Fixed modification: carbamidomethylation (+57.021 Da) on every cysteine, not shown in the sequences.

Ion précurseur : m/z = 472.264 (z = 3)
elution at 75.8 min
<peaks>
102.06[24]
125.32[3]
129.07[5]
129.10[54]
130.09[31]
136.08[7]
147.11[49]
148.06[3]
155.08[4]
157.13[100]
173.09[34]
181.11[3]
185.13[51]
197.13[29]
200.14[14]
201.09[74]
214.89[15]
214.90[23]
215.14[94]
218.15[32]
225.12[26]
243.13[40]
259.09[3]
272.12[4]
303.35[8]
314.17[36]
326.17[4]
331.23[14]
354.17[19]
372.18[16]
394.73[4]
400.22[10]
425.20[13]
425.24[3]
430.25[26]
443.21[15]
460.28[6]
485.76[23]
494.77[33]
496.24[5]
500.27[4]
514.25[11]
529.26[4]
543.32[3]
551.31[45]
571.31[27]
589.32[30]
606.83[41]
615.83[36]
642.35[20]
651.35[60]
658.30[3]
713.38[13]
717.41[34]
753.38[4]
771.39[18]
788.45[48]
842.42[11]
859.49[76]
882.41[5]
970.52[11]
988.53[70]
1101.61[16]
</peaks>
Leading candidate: LAEIEAAKEELAK
Estimated confidence: firm
Modifications: none; Molecular formula: C62H107N15O22; Calculated mass: 1413.7715 Da; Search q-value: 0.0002; Source protein: ATP synthase subunit b (atpF, B9L7Y2); Protein positions: 97-109; Measured neutral mass: 1413.770 Da; Stretches of unproven order: none
Matched peaks:
| m/z | ion |
|---|---|
| 102.06 | imm(E) |
| 129.10 | y1-H2O |
| 130.09 | y1-NH3 |
| 147.11 | y1 |
| 157.13 | a2 |
| 173.09 | internal-AE-CO |
| 185.13 | b2 |
| 200.14 | y2-H2O |
| 201.09 | internal-AE |
| 215.14 | internal-EI-CO |
| 218.15 | y2 |
| 225.12 | internal-EI-H2O |
| 243.13 | internal-EI |
| 259.09 | internal-EE |
| 272.12 | internal-EAA |
| 314.17 | b3 |
| 331.23 | y3 |
| 354.17 | internal-EIE-H2O |
| 372.18 | internal-EIE |
| 394.73 | y7^2+ |
| 400.22 | internal-EAAK |
| 430.25 | y8^2+ |
| 443.21 | internal-AEIE |
| 460.28 | y4 |
| 485.76 | y9-H2O^2+ |
| 494.77 | y9^2+ |
| 551.31 | y10^2+ |
| 571.31 | y5-H2O |
| 589.32 | y5 |
| 606.83 | y11-H2O^2+ |
| 615.83 | y11^2+ |
| 642.35 | y12-H2O^2+ |
| 651.35 | y12^2+ |
| 717.41 | y6 |
| 788.45 | y7 |
| 859.49 | y8 |
| 970.52 | y9-H2O |
| 988.53 | y9 |
| 1101.61 | y10 |

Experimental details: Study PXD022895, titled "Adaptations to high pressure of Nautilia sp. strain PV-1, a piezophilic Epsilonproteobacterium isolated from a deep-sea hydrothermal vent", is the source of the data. The sample was taken from Nautilia sp. PV-1. Sample conditions: strain: PV-1; material: cells; genome: NZ_CP026530. Peptides were produced with trypsin as the protease. What were the spectra measured on? Q Exactive HF.